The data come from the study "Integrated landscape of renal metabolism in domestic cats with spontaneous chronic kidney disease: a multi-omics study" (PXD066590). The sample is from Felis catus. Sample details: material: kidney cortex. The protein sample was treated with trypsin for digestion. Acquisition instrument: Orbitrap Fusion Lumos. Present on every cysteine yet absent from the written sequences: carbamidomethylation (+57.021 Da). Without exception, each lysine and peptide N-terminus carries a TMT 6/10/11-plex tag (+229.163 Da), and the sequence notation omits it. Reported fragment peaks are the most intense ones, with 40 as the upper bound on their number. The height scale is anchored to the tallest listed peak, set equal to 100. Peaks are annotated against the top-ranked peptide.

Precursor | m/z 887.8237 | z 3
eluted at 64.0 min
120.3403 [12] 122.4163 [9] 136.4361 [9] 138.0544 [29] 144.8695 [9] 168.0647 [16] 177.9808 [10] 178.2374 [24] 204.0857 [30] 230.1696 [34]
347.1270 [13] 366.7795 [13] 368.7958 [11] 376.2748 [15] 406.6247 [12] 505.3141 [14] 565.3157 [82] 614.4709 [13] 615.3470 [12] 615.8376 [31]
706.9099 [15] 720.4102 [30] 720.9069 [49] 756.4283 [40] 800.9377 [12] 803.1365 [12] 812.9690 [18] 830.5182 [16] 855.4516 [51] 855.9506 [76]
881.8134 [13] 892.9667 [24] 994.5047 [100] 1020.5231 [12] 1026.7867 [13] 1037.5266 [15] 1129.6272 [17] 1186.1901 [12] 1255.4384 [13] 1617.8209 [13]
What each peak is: {"y1 +K": 376.2748, "y2 +E": 505.3141, "y4 +NT": 720.4102, "y7 +EST": 1037.5266, "b3 +ENK": 830.5182, "b6 +PSD": 1129.6272, "b6^2+": 565.3157, "b7^2+ +T": 615.8376, "b9^2+ +PL": 720.9069, "b10^2+ +A": 756.4283, "b11^2+ +L": 812.9690, "p-H2O^3+": 881.8134, "whole tag": 230.1696}
ID: ENKPSDTPLALESTNTEK - 99%
PTMs: only the fixed ones
Chemical formula: C106[13C]12H196N25[15N]3O40
Theoretical neutral mass: 2660.4477 Da
Explained intensity: 39%
Cleavages seen: 9 of 17
Protein match: HECT-type E3 ubiquitin transferase (HUWE1, A0ABI7WBH8)
Protein positions: 1761-1778
Precursor neutral mass: 2660.449 Da
Order not shown by the fragments: E1-K3, P4-D6, P8-L9, E12-T14, N15-T16